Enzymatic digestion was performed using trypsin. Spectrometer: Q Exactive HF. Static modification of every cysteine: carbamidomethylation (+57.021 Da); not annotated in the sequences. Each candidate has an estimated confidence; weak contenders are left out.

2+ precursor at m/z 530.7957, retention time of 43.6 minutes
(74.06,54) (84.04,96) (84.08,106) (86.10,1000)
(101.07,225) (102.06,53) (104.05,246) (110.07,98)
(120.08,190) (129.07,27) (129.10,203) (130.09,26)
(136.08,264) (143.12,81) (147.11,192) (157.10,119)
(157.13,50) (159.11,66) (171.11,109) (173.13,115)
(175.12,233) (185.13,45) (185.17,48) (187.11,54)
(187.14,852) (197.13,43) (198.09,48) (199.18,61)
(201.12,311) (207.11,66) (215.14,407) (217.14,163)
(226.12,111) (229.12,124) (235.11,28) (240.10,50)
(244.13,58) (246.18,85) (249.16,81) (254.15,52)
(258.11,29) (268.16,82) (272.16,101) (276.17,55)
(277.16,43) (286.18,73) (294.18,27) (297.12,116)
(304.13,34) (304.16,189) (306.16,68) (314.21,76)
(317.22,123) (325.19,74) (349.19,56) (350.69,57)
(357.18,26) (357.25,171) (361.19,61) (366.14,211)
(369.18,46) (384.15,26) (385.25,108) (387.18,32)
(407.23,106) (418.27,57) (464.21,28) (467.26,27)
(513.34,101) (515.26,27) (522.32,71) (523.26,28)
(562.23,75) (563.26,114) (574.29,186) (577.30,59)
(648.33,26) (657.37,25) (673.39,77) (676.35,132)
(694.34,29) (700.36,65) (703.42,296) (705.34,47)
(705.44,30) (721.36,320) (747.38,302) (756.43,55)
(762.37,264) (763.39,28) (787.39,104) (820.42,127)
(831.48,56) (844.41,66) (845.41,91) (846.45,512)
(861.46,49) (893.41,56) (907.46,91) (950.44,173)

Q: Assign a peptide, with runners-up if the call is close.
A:
1. TIVAIQEMR (confident, 99%)

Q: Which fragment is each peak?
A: 86.10 [imm L/I]; 187.14 [a2]; 846.45 [y7]; 215.14 [b2]; 747.38 [y6]; 104.05 [imm M]; 175.12 [y1]; 101.07 [imm Q]; 357.25 [a4]; 676.35 [y5]; 563.26 [y4]; 385.25 [b4]; 84.04 [imm E-H2O]; 314.21 [b3]; 306.16 [y2]; 74.06 [a1]; 102.06 [imm E]; 197.13 [b2-H2O]

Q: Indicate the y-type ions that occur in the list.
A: y1, y2, y4, y5, y6 and y7.

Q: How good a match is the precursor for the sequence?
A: Referenced to the computed m/z of 530.7946, the error is +2.1 ppm.

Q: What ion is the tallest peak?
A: The m/z 86.10 peak is imm L/I, meaning the immonium ion of leucine or isoleucine.

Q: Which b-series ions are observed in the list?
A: b2, b3 and b4.